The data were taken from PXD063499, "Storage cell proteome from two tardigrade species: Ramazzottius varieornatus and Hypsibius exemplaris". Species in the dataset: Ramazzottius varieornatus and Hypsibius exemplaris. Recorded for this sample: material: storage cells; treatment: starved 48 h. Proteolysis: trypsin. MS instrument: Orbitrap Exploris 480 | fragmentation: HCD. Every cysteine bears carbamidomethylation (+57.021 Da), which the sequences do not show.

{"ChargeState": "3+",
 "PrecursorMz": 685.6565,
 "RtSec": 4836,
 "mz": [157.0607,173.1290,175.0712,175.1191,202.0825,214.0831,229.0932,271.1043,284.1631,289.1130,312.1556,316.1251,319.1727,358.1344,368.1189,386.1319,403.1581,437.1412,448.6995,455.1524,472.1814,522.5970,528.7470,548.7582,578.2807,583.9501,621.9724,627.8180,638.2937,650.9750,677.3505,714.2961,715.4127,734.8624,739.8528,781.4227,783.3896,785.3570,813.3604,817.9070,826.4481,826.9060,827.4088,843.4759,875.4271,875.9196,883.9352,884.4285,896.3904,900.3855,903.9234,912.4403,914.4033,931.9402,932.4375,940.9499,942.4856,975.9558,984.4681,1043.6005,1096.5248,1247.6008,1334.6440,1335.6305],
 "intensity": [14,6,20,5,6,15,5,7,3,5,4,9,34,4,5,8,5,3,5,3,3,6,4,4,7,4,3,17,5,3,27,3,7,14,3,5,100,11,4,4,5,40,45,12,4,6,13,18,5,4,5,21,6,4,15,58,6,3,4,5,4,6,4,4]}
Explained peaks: 175.1191 [y_1], 319.1727 [y_3], 638.2937 [y_6], 785.3570 [y_7], 900.3855 [y_8], 528.7470 [y_9^2], 627.8180 [y_11^2], 677.3505 [y_12^2], 734.8624 [y_13^2], 783.3896 [y_14^2], 826.9060 [y_15^2], 883.9352 [y_16^2], 912.4403 [y_17^2], 940.9499 [y_18^2], 984.4681 [y_19^2], 175.0712 [b_2], 289.1130 [b_4], 403.1581 [b_5], 817.9070 [y_15-H2O^2], 903.9234 [y_17-NH3^2], 931.9402 [y_18-H2O^2], 932.4375 [y_18-NH3^2], 975.9558 [y_19-NH3^2], 157.0607 [b_2-H2O], 214.0831 [b_3-H2O], 271.1043 [b_4-H2O], 386.1319 [b_5-NH3], 472.1814 [b_6-H2O], 202.0825 [NS internal], 229.0932 [GGN internal], 312.1556 [PDV internal], 316.1251 [SGGN internal], 827.4088 [y_15^2 13C]
Ranking:
- SSGGNSPDVVVRDFGFDSGR | 0.99
Modifications: none
Matched intensity: 76%
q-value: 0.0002
Source protein: Metalloendopeptidase (RvY_04440-1, A0A1D1UYF1)
Position in protein: 21-40
Organism: Ramazzottius varieornatus
Measured neutral mass: 2053.948 Da